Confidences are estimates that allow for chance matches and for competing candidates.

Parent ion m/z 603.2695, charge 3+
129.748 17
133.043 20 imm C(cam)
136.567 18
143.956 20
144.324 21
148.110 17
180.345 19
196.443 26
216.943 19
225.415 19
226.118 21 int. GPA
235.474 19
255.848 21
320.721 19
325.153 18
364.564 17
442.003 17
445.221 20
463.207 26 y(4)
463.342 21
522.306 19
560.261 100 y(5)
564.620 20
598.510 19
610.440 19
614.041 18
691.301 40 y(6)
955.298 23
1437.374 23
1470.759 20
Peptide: SPFSVDVGPAC(+57.02)MPGAC(+57.02)R
Confidence: 60%
Next best: something else (40%)
Observed mass: 1806.787 Da

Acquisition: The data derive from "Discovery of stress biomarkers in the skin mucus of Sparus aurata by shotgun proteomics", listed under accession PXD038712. The sample originates from Sparus aurata. Experimental condition: material: skin mucus; treatment: hypoxia. Proteins were subjected to digestion with trypsin. Source instrument: Q Exactive.